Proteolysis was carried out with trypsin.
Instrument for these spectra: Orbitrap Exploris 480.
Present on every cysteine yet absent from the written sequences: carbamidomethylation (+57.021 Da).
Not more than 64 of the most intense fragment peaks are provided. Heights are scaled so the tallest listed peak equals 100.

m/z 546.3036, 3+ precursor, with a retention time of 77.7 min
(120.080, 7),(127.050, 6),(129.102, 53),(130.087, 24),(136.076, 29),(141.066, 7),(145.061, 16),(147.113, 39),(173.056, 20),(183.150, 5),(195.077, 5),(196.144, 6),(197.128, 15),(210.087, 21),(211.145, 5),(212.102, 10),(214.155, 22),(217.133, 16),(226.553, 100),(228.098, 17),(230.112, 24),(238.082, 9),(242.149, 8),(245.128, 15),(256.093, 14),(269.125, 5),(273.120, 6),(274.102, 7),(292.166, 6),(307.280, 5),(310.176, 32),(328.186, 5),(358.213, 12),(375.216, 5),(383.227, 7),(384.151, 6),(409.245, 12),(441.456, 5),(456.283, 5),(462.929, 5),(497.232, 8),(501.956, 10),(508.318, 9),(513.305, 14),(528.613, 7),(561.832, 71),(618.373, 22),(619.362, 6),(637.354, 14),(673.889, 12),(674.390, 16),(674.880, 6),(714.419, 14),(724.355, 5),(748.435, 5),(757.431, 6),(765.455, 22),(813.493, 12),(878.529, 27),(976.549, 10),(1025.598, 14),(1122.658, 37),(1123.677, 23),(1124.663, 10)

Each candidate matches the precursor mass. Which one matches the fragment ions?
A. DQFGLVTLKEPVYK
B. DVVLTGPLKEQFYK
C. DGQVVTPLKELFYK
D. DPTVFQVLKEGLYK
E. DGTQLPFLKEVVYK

(E)

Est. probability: 99%
Peak assignments: 561.832 = y_9++; 129.102 = y_1-H2O; 147.113 = y_1; 1122.658 = y_9; 310.176 = y_2; 136.076 = immonium Y; 878.529 = y_7; 230.112 = internal-TQ; 130.087 = y_1-NH3; 214.155 = internal-QL-CO; 618.373 = y_10++; 765.455 = y_6; 173.056 = b_2; 217.133 = internal-PF-CO; 145.061 = a_2; 674.390 = y_11-NH3++ iso1; 245.128 = internal-PF; 256.093 = b_3-H2O; 513.305 = y_8++; 1025.598 = y_8; 714.419 = internal-PFLKEV; 637.354 = y_5; 409.245 = y_3; 673.889 = y_11-NH3++; 358.213 = internal-LPF; 212.102 = internal-TQ-H2O; 508.318 = y_4; 497.232 = b_5-H2O; 242.149 = internal-QL; 120.080 = immonium F; 274.102 = b_3; 383.227 = y_6++; 292.166 = y_2-H2O; 384.151 = b_4-H2O; 328.186 = internal-EVV; 211.145 = internal-LP; 456.283 = internal-KEVV; 183.150 = internal-LP-CO